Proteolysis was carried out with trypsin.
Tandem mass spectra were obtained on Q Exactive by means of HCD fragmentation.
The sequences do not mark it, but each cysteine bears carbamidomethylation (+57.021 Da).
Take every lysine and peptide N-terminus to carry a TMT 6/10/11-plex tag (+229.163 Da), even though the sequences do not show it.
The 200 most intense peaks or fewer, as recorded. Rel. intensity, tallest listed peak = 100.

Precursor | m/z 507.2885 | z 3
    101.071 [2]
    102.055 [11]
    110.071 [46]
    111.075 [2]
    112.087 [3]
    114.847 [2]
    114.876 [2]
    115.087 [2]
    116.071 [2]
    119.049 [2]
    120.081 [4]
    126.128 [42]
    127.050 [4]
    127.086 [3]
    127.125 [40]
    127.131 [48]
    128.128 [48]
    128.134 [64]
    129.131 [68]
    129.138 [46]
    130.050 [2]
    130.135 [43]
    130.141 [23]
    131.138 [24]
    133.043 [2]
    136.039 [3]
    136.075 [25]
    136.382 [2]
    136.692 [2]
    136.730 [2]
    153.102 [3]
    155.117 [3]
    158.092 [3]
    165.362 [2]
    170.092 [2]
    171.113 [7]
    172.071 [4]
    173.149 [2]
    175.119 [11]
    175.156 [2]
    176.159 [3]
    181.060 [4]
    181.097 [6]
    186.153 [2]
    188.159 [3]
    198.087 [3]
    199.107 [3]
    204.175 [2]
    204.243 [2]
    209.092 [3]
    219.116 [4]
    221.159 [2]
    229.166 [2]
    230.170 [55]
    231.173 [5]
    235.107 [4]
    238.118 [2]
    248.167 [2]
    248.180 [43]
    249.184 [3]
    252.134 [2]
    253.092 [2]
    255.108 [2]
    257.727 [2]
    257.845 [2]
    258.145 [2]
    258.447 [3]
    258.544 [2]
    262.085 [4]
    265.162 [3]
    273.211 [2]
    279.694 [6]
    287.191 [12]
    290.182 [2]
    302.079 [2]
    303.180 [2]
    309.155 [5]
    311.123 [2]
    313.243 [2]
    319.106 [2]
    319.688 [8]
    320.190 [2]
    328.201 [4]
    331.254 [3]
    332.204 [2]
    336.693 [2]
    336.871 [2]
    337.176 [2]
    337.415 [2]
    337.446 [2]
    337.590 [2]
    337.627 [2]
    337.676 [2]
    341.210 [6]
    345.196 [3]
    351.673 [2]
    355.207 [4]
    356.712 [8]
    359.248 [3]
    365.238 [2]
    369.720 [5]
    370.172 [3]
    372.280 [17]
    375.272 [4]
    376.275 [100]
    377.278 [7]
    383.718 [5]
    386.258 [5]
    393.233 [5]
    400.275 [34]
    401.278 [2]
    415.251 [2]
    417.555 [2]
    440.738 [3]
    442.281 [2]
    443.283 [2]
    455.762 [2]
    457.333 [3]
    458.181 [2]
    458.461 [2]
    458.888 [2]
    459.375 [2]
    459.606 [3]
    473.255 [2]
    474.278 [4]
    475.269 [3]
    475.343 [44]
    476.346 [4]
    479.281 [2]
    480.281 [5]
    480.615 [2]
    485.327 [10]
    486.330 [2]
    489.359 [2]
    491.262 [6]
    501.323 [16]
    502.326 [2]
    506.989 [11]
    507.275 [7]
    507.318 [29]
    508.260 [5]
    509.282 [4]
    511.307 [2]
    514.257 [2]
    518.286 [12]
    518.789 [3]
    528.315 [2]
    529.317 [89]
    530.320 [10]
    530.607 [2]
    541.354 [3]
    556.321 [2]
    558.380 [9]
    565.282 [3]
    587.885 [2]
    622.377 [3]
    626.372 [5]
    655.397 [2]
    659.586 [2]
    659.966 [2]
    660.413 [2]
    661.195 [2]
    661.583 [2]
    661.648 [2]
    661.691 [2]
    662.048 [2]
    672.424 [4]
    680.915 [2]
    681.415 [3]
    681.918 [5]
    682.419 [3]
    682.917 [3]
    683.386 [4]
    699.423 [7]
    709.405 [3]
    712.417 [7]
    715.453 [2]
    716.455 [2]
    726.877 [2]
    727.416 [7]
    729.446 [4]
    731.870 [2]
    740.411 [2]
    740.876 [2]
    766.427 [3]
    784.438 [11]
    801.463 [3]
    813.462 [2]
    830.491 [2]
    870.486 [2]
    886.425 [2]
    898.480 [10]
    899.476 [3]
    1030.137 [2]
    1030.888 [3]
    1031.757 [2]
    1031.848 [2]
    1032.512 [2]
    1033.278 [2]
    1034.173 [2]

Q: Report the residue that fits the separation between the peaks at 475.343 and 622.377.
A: Spacing 147.034 -> methionine (M) with oxidation, residue mass 147.035.

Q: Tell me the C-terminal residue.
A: K, that is, lysine.

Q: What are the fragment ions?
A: 376.28 y1 +K; 475.34 y2 +V; 622.38 y3 +M[+15.9949]; 287.19 b1 +G; 400.28 b2 +I; 529.32 b3 +E; 626.37 b4 +P; 727.42 b5 +T; 784.44 b6 +G; 898.48 b7 +N; 359.25 y1-NH3; 457.33 y2-H2O; 558.38 y3-CH4SO; 303.18 y3-NH3++; 672.42 y4-CH4SO; 729.45 y5-CH4SO; 830.49 y6-CH4SO; 511.31 b3-H2O; 709.41 b5-H2O; 766.43 b6-H2O; 372.28 a2; 501.32 a3; 699.42 a5; 870.49 a7; 171.11 internal PT-CO; 172.07 internal GN; 181.10 internal PT-H2O; 199.11 internal PT; 262.09 internal NM[+15.9949]; 319.11 internal GNM[+15.9949]; 370.17 internal PTGN; 102.06 immonium E; 230.17 whole tag; 126.13 reporter ion; 127.13 reporter ion; 127.13 reporter ion; 128.13 reporter ion; 128.13 reporter ion; 129.13 reporter ion; 129.14 reporter ion; 130.14 reporter ion; 130.14 reporter ion; 131.14 reporter ion; 231.17 whole tag 13C; 377.28 y1 13C; 401.28 b2 13C; 476.35 y2 13C; 502.33 a3 13C; 530.32 b3 13C; 899.48 b7 13C

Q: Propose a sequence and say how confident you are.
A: GIEPTGNM[+15.9949]VK - firm, 99%

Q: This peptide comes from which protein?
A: Filamin-A (Flna, Q8BTM8), residues 290 to 299; the same sequence is also encoded elsewhere (other genes: 1).

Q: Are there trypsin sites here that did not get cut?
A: It has none.